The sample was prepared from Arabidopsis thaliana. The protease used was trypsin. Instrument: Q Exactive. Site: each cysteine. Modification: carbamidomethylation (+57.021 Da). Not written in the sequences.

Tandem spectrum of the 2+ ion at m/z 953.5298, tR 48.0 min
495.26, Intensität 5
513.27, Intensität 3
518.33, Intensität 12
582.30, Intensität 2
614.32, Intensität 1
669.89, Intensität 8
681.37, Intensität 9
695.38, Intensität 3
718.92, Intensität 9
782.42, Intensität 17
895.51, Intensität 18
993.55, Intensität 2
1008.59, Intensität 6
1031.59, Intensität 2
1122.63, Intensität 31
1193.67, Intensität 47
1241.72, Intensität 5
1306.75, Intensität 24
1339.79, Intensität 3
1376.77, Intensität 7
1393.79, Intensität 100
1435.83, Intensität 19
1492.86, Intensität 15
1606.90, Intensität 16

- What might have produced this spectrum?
  EAVNVSLANLLTYPFVR (99%)

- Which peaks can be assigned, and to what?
  495.26 [b(5)-H2O]; 582.30 [b(6)-H2O]; 681.37 [y(5)]; 695.38 [b(7)-H2O]; 782.42 [y(6)]; 895.51 [y(7)]; 993.55 [b(10)-H2O]; 1008.59 [y(8)]; 1122.63 [y(9)]; 1193.67 [y(10)]; 1306.75 [y(11)]; 1376.77 [y(12)-NH3]; 1393.79 [y(12)]; 1492.86 [y(13)]; 1606.90 [y(14)]

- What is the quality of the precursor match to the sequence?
  Calculation gives m/z 953.5253, hence an error of +4.7 ppm.